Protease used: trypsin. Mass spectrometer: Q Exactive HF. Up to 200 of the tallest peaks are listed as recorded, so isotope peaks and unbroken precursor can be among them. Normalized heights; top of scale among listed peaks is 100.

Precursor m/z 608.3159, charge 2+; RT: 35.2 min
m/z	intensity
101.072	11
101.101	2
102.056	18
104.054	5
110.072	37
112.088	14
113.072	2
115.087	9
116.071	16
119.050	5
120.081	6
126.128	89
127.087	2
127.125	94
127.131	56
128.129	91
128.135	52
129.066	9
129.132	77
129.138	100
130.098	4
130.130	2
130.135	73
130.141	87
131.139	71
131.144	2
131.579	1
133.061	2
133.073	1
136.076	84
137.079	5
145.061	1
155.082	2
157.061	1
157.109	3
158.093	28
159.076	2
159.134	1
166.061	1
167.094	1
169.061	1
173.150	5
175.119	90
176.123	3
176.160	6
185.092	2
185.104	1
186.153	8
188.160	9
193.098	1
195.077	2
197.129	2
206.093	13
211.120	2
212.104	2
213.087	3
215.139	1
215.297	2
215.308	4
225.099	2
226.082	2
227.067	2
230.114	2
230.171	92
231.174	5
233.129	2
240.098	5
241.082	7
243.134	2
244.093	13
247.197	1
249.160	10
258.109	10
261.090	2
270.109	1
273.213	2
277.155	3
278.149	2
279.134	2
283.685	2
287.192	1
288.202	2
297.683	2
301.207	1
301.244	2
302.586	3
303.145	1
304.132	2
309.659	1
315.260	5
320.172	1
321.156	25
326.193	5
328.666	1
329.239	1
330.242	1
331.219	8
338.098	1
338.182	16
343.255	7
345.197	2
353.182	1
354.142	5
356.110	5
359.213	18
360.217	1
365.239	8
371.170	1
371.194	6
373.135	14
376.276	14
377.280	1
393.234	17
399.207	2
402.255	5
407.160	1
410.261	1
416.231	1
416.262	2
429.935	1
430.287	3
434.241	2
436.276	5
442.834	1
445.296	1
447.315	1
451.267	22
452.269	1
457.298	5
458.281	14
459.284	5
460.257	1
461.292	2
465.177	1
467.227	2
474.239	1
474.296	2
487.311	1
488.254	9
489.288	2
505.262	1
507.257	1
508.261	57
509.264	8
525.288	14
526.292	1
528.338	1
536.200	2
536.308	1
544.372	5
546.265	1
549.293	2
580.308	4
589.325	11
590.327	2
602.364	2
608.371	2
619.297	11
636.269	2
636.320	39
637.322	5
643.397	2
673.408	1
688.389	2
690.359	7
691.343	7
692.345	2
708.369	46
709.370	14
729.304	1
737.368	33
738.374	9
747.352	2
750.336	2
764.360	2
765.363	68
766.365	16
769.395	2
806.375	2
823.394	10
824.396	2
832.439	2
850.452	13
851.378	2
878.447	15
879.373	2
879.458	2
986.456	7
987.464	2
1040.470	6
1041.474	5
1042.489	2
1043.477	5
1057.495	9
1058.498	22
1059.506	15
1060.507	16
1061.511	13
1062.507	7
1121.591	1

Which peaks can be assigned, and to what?
175.119: y1+, 338.182: y2+, 451.267: y3+, 580.308: y4+, 708.369: y5+, 823.394: y6+, 393.234: b1+, 508.261: b2+, 636.320: b3+, 765.363: b4+, 878.447: b5+, 157.109: y1-H2O+, 158.093: y1-NH3+, 320.172: y2-H2O+, 321.156: y2-NH3+, 434.241: y3-NH3+, 690.359: y5-H2O+, 691.343: y5-NH3+, 806.375: y6-NH3+, 619.297: b3-NH3+, 747.352: b4-H2O+, 365.239: a1+, 737.368: a4+, 850.452: a5+, 215.139: internal-EL-CO, 230.114: internal-QE-CO, 240.098: internal-QE-H2O, 243.134: internal-EL, 244.093: internal-DQ, 249.160: internal-LY-CO, 258.109: internal-QE, 277.155: internal-LY, 353.182: internal-QEL-H2O, 371.194: internal-QEL, 373.135: internal-DQE, 101.072: immonium Q, 102.056: immonium E, 112.088: immonium R-NH3, 136.076: immonium Y, 230.171: cleaved tag, 126.128: reporter, 127.125: reporter, 127.131: reporter, 128.129: reporter, 128.135: reporter, 129.132: reporter, 129.138: reporter, 130.130: reporter, 130.135: reporter, 130.141: reporter, 131.139: reporter, 131.144: reporter, 137.079: immonium Y iso1, 176.123: y1+ iso1, 231.174: cleaved tag iso1, 452.269: y3+ iso1, 509.264: b2+ iso1, 637.322: b3+ iso1, 692.345: y5-NH3+ iso1, 709.370: y5+ iso1, 738.374: a4+ iso1, 766.365: b4+ iso1, 824.396: y6+ iso1, 879.458: b5+ iso1

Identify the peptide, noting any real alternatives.
[TMT6plex]-YDQELYR
Confidence: 99%
Runners-up: -